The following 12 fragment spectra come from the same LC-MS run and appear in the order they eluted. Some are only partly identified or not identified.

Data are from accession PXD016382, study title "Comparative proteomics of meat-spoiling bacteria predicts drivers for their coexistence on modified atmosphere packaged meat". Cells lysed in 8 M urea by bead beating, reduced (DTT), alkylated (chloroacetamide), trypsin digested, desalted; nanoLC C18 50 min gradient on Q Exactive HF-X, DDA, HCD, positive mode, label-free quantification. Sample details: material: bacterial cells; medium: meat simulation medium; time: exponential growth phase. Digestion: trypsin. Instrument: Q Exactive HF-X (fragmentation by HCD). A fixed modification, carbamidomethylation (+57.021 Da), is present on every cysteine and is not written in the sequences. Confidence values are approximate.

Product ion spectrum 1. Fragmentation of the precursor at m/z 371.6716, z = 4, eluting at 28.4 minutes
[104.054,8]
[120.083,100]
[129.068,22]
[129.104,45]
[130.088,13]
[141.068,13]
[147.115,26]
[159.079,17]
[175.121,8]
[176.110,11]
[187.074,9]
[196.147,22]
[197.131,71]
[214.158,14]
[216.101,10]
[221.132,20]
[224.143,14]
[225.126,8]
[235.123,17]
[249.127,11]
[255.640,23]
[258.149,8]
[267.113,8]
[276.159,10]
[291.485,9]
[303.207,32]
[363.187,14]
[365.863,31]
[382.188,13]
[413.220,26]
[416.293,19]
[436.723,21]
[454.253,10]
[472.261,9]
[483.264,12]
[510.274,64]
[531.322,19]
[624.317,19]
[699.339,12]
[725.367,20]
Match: EMTEMVNAEHHR
Confidence in the match: 90%
Identified fragments: 382.188 y6++, 104.054 Imm-M, 225.126 y3++, 175.121 y1

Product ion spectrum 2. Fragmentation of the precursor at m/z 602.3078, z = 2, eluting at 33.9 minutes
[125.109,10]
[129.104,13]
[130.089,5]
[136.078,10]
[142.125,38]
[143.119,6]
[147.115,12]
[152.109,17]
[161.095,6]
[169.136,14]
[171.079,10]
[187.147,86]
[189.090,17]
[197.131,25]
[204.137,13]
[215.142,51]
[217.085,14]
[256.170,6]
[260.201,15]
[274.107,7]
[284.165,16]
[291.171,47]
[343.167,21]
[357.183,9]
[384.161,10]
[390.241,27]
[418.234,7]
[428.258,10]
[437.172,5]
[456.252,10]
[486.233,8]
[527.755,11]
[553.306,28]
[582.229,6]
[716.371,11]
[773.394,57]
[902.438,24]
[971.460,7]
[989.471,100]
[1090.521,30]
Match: LTSEGYYVSGK
Confidence in the match: 99%
Identified fragments: 989.471 y9, 187.147 a2, 773.394 y7, 215.142 b2, 291.171 y3, 1090.521 y10, 553.306 y5, 390.241 y4, 197.131 b2-H2O, 902.438 y8, 189.090 internal-TS, 284.165 b3-H2O, 217.085 internal-SE, 129.104 y1-H2O, 204.137 y2, 147.115 y1, 716.371 y6, 384.161 internal-GYY, 171.079 internal-TS-H2O, 136.078 Imm-Y, 486.233 y9-H2O++, 274.107 internal-SEG, 971.460 y9-H2O, 161.095 internal-TS-CO, 130.089 y1-NH3, 437.172 internal-SEGY

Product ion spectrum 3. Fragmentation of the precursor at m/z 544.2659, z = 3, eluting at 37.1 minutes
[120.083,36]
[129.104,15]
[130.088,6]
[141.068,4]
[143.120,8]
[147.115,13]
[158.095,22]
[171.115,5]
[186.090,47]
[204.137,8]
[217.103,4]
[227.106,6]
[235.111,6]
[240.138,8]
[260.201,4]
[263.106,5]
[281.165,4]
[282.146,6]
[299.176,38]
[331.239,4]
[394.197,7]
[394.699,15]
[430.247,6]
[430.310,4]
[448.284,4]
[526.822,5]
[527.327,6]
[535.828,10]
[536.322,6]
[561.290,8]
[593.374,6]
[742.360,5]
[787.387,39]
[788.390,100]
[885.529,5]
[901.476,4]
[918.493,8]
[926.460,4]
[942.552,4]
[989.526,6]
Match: FDEANKDFTDTSIK
Confidence in the match: 90%
Identified fragments: 120.083 Imm-F, 129.104 y1-H2O, 147.115 y1, 235.111 a2, 130.088 y1-NH3, 742.360 y13++, 263.106 b2, 448.284 y4, 926.460 y8, 260.201 y2
Looks chimeric with: NAIPEMPASR (2+), giving 186.090 b2, 299.176 b3, 430.247 y4, 561.290 y5, 787.387 y7

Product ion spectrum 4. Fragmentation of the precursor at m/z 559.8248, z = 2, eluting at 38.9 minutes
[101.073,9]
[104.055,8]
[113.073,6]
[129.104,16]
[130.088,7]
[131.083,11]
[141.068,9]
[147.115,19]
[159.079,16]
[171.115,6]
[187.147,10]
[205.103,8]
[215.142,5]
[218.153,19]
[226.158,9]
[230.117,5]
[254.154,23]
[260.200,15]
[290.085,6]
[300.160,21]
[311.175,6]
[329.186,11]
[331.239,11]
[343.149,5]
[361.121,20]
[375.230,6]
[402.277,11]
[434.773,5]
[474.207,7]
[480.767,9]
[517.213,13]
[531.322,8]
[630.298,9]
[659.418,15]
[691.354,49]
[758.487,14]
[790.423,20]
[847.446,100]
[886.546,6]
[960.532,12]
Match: MTQVTAQLVK
Confidence in the match: 90%
Identified fragments: 147.115 y1, 659.418 y6, 758.487 y7, 104.055 Imm-M, 205.103 a2, 130.088 y1-NH3, 886.546 y8, 343.149 b3-H2O, 434.773 y8-H2O++

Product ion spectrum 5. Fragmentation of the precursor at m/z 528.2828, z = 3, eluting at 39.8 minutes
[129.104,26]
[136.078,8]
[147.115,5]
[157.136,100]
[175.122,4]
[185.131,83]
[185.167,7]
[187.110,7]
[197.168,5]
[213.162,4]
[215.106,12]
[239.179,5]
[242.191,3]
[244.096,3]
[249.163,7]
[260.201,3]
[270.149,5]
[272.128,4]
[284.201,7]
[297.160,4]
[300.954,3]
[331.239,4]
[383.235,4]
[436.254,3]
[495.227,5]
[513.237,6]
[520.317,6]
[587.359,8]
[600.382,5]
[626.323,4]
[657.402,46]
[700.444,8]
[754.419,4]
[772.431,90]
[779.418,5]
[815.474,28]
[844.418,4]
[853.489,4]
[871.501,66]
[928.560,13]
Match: LYVTVYPEDKEAR
Confidence in the match: 55%
Identified fragments: 136.078 Imm-Y, 249.163 a2, 175.122 y1, 844.418 y7

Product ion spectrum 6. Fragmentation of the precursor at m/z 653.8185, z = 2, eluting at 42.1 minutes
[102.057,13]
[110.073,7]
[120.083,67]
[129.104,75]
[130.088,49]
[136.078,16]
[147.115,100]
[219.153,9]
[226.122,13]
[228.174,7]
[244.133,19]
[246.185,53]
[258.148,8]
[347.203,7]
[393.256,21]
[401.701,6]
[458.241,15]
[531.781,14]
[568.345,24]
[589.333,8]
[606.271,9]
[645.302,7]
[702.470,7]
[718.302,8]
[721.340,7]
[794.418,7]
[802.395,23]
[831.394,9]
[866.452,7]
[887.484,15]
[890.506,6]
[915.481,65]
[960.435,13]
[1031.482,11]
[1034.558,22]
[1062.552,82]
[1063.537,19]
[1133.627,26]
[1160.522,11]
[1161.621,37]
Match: RWDEMLEAEK
Confidence in the match: 99%
Identified fragments: 147.115 y1, 129.104 y1-H2O, 130.088 y1-NH3, 960.435 b7, 102.057 Imm-E, 1160.522 b9, 1031.482 b8, 831.394 b6, 589.333 y5, 258.148 y2-H2O, 718.302 b5, 347.203 y3, 645.302 p-NH3++

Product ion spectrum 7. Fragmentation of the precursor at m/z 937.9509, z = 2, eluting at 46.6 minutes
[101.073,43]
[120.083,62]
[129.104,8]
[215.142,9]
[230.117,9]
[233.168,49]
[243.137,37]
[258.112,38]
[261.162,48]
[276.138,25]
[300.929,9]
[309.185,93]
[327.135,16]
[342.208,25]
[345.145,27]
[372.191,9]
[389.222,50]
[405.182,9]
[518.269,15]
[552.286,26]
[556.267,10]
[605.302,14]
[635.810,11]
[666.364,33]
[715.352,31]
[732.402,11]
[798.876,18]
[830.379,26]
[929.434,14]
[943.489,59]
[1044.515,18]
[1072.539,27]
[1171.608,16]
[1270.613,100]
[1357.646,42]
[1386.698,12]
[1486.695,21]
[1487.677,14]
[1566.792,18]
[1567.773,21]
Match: LFQESPETLDYYQNK
Confidence in the match: 90%
Identified fragments: 1270.613 y10, 120.083 Imm-F, 389.222 b3, 233.168 a2, 261.162 b2, 101.073 Imm-Q, 1357.646 y11, 258.112 internal-QE, 715.352 y5, 345.145 internal-QES, 552.286 y4, 830.379 y6, 276.138 internal-FQ, 1486.695 b12, 798.876 y13-H2O++, 1044.515 y8, 327.135 internal-QES-H2O, 518.269 b4, 605.302 b5, 635.810 y10++, 556.267 internal-PETLD, 405.182 internal-FQE, 215.142 internal-TL, 230.117 internal-QE-CO, 129.104 y1-H2O

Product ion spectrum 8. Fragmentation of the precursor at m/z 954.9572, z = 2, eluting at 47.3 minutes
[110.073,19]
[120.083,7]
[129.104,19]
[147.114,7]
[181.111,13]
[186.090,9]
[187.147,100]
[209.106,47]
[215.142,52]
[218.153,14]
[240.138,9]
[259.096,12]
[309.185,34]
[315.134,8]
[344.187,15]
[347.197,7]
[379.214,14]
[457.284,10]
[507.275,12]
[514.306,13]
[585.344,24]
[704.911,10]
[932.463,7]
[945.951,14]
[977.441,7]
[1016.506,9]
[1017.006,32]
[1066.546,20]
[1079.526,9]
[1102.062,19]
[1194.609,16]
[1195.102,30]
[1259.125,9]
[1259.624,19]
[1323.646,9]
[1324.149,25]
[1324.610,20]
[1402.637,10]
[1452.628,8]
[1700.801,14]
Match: HAGLQCYFTMDAGPNVK
Confidence in the match: 99%
Identified fragments: 209.106 b2, 585.344 y6, 110.073 Imm-H, 129.104 y1-H2O, 945.951 p-H2O++, 379.214 b4, 1700.801 y15, 514.306 y5, 181.111 a2, 507.275 b5, 1402.637 y12, 457.284 y4, 1079.526 y10, 1452.628 b13, 147.114 y1, 120.083 Imm-F, 932.463 y9, 977.441 b8

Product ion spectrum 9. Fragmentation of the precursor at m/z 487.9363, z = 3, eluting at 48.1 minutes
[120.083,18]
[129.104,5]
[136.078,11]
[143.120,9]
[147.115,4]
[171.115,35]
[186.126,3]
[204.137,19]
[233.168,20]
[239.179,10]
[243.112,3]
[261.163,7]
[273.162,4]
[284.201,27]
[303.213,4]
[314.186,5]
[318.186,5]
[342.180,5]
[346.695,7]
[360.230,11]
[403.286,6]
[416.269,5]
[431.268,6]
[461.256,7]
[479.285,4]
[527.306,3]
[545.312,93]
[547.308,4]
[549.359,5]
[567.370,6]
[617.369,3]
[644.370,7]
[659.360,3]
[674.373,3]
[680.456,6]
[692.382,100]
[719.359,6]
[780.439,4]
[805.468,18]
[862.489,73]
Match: KLSISDVGDMIQR
Confidence in the match: 90%
Identified fragments: 644.370 b6, 719.359 y6, 416.269 y3, 547.308 y4

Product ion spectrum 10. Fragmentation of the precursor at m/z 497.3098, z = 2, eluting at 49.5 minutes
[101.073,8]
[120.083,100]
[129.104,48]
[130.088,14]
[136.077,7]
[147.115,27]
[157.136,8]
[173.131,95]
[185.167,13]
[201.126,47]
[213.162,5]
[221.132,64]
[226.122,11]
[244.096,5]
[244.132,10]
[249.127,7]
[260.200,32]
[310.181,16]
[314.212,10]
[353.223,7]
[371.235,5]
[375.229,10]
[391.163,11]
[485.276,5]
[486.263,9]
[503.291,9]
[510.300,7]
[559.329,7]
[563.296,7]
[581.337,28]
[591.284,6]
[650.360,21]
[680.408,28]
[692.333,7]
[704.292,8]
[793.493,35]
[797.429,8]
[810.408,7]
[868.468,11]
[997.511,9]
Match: SLLVASIYK
Confidence in the match: 99%
Identified fragments: 173.131 a2, 129.104 y1-H2O, 201.126 b2, 793.493 y7, 581.337 y5, 680.408 y6, 147.115 y1, 310.181 y2, 130.088 y1-NH3, 185.167 internal-LV-CO, 314.212 b3, 510.300 y4, 136.077 Imm-Y, 213.162 internal-LV, 371.235 internal-LVAS
Looks chimeric with: TFDKEAFFQDLK (3+), giving 249.127 b2, 260.200 y2, 375.229 y3, 503.291 y4, 650.360 y5, 692.333 b6, 797.429 y6, 868.468 y7, 997.511 y8

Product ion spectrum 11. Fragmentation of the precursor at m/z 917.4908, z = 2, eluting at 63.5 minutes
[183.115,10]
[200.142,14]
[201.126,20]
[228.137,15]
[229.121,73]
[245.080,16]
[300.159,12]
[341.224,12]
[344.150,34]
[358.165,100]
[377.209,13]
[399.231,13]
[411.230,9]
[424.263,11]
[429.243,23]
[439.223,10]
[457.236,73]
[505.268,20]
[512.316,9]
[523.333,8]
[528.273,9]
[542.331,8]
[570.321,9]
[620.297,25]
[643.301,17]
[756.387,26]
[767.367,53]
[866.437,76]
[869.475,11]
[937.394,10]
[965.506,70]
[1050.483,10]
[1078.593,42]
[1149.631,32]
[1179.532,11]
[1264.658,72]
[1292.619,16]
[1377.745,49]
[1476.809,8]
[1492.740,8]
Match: LDEVIDALVVFDQTEK
Confidence in the match: 99%
Identified fragments: 358.165 b3, 866.437 y7, 229.121 b2, 457.236 b4, 1264.658 y11, 965.506 y8, 767.367 y6, 1377.745 y12, 1078.593 y9, 344.150 internal-DEV, 1149.631 y10, 756.387 b7, 620.297 y5, 429.243 a4, 201.126 a2, 505.268 y4, 245.080 internal-DE, 399.231 internal-VIDA, 377.209 y3, 300.159 internal-IDA, 869.475 b8, 439.223 b4-H2O, 570.321 b5, 1476.809 y13
Looks chimeric with: NLLTVLELCNEMVER (2+), giving 228.137 b2, 341.224 b3, 937.394 y7, 1050.483 y8, 1179.532 y9, 1292.619 y10, 1492.740 y12

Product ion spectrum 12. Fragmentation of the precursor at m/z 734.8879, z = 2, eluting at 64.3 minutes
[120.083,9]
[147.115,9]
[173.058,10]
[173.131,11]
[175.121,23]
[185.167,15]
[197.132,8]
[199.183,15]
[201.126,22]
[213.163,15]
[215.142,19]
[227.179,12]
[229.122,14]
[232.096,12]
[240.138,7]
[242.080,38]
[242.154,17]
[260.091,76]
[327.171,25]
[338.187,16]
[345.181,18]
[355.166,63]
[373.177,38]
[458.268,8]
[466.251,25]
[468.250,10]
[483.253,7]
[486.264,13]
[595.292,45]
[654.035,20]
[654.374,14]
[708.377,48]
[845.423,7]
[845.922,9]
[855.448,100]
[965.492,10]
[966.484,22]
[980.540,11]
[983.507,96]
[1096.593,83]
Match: DGSILQFIEQYR
Confidence in the match: 99%
Identified fragments: 855.448 y6, 983.507 y7, 1096.593 y8, 260.091 b3, 355.166 b4-H2O, 708.377 y5, 595.292 y4, 373.177 b4, 242.080 b3-H2O, 466.251 y3, 175.121 y1, 201.126 internal-SI, 966.484 y7-NH3, 345.181 a4, 242.154 internal-LQ, 338.187 y2, 199.183 internal-IL-CO, 486.264 b5, 227.179 internal-IL, 232.096 a3, 173.131 internal-SI-CO, 173.058 b2, 965.492 y7-H2O, 468.250 b5-H2O, 120.083 Imm-F, 458.268 a5, 483.253 y7-H2O++